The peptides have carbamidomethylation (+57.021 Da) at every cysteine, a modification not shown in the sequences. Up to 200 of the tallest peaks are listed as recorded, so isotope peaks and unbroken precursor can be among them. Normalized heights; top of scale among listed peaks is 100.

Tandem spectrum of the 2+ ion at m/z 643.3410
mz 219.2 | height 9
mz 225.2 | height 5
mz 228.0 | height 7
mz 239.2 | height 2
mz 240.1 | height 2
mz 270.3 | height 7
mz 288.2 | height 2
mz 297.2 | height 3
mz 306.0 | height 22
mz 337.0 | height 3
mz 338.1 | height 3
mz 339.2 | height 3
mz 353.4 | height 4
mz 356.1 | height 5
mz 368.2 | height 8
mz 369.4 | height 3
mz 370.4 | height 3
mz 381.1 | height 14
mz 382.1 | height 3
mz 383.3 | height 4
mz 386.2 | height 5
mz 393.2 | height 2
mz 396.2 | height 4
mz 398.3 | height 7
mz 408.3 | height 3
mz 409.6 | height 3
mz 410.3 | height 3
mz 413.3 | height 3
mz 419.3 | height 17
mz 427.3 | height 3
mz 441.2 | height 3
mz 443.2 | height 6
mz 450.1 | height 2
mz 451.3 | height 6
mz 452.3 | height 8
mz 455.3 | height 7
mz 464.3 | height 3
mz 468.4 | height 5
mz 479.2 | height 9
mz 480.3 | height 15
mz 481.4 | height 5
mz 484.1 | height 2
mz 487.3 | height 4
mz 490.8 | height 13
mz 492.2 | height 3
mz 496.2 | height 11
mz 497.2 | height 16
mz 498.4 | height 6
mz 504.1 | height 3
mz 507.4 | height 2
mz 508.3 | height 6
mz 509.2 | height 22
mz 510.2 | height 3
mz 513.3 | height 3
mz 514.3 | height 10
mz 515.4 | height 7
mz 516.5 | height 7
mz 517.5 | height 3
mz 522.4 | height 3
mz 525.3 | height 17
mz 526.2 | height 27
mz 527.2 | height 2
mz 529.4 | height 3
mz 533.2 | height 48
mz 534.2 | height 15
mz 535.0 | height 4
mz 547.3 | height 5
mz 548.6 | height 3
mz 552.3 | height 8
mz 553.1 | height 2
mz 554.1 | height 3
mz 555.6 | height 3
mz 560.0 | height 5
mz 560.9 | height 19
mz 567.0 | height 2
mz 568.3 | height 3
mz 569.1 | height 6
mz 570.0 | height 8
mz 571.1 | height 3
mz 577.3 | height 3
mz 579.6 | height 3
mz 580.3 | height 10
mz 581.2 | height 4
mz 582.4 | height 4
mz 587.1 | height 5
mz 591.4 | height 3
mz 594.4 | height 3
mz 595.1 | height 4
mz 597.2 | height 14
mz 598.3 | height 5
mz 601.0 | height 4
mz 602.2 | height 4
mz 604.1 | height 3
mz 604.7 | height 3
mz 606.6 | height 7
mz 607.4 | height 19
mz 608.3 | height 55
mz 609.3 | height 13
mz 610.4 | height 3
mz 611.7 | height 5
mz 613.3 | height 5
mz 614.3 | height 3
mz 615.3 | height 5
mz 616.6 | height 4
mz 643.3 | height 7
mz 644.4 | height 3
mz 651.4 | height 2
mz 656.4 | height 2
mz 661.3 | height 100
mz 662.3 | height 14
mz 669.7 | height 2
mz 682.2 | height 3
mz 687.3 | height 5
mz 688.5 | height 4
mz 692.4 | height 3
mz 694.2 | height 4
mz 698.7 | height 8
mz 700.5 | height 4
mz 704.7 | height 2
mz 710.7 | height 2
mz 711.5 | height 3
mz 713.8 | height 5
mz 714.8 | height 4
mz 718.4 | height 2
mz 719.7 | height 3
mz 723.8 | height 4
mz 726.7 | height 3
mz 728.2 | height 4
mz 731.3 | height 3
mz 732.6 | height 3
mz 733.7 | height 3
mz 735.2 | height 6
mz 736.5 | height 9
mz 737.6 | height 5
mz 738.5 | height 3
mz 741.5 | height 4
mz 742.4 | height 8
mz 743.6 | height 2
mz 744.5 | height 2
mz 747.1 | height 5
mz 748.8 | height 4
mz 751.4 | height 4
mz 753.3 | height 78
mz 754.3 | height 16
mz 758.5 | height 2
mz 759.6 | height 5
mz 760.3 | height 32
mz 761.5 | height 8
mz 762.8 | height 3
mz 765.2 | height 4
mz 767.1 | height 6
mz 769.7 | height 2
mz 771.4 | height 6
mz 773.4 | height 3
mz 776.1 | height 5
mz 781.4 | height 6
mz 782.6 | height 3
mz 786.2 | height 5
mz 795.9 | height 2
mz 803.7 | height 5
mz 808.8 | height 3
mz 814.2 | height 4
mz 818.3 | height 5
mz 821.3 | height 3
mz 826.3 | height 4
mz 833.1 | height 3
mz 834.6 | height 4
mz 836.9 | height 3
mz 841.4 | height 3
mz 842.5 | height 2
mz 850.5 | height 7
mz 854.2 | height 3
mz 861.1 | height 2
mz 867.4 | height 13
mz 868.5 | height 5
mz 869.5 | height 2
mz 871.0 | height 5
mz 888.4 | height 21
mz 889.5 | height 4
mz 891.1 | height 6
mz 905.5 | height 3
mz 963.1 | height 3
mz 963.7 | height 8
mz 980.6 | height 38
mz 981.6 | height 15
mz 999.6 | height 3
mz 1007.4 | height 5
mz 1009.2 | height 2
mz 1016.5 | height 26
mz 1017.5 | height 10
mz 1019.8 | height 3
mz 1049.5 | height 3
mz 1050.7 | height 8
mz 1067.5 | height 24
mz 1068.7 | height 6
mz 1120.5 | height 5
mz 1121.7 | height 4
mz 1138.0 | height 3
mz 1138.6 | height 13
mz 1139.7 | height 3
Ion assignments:
219.2  y2 +AE
306.0  y3 +S
419.3  y4 +L
533.2  y5 +N
661.3  y6 +Q
760.3  y7 +V
888.4  y8 +Q
1016.5  y9 +Q
526.2  b5
753.3  b7 +VQ
867.4  b8 +N
980.6  b9 +L
1067.5  b10 +S
1138.6  b11 +A
742.4  y7-H2O
381.1  b4-NH3
509.2  b5-NH3
607.4  b6-H2O
608.3  b6-NH3
1049.5  b10-H2O
1120.5  b11-H2O
382.1  b4-NH3 13C
510.2  b5-NH3 13C
527.2  b5 13C
534.2  y5 13C
609.3  b6-NH3 13C
662.3  y6 13C
743.6  y7-H2O 13C
754.3  b7 13C
761.5  y7 13C
868.5  b8 13C
889.5  y8 13C
981.6  b9 13C
1017.5  y9 13C
1068.7  b10 13C
1121.7  b11-H2O 13C
1139.7  b11 13C
Assignment: GLVQQVQNLSAE 0.99
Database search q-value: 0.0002
Source protein: Nucleoporin nup211 (nup211, O74424)

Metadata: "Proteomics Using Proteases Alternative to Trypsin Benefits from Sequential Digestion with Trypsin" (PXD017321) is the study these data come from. The sample material stems from Schizosaccharomyces pombe OY26. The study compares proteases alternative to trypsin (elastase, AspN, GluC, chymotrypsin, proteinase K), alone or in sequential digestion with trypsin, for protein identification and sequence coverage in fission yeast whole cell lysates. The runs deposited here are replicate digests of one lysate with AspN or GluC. Conditions of this sample: strain: oy26; material: whole cell lysate; extract: in-gel digest with GluC. Digestion was done with Glu-C. Instrument: LTQ Orbitrap Elite (fragmentation by CID). The fragment scans are low resolution (about ±0.5 m/z).